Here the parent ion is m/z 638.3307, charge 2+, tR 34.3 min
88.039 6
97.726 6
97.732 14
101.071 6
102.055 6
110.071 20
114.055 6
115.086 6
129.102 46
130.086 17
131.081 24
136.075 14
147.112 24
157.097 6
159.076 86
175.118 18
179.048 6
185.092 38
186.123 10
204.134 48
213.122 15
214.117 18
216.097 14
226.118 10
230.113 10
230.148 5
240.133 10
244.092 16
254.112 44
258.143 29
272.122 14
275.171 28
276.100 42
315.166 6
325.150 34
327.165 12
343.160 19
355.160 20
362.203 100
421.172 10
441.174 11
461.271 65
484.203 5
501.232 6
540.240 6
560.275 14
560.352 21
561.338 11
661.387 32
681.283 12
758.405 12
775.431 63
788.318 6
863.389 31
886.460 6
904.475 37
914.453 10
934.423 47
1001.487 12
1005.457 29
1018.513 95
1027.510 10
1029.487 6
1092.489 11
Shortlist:
1) TGVNENTVVSAGK - 99%
Molecular formula: C52H90N16O21
Cleavages seen: 10 of 12
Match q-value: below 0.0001
Observed mass: 1274.647 Da
Peaks accounted for:
88.039 6 ?
97.726 6 ?
97.732 14 ?
101.071 6 ?
102.055 6 imm(E)
110.071 20 ?
114.055 6 ?
115.086 6 ?
129.102 46 y1-H2O
130.086 17 y1-NH3
131.081 24 a2
136.075 14 ?
147.112 24 y1
157.097 6 GV internal
159.076 86 b2
175.118 18 ?
179.048 6 ?
185.092 38 ?
186.123 10 y2-H2O
204.134 48 y2
213.122 15 ?
214.117 18 VN internal
216.097 14 NT internal
226.118 10 ?
230.113 10 ?
230.148 5 a3
240.133 10 b3-H2O
244.092 16 NE internal
254.112 44 ?
258.143 29 b3
272.122 14 ?
275.171 28 y3
276.100 42 ?
315.166 6 NTV internal
325.150 34 VNE-H2O internal
327.165 12 ?
343.160 19 VNE internal
355.160 20 b4-NH3
362.203 100 y4
421.172 10 ?
441.174 11 ?
461.271 65 y5
484.203 5 b5-NH3
501.232 6 b5
540.240 6 ?
560.275 14 ?
560.352 21 ?
561.338 11 ?
661.387 32 y7
681.283 12 ?
758.405 12 y8-NH3
775.431 63 y8
788.318 6 ?
863.389 31 ?
886.460 6 y9-H2O
904.475 37 y9
914.453 10 b9
934.423 47 ?
1001.487 12 b10
1005.457 29 ?
1018.513 95 y10
1027.510 10 ?
1029.487 6 ?
1092.489 11 ?

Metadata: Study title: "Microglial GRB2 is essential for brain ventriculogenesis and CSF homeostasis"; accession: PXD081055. The sample analysed here came from Mus musculus. Experimental condition: material: whole brain; genotype: microglia-specific Grb2 knockout (Cx3cr1-Cre Grb2 fl/fl); health: hydrocephalus. The proteins underwent trypsin digestion. Mass spectrometer Q Exactive Plus, fragmentation HCD.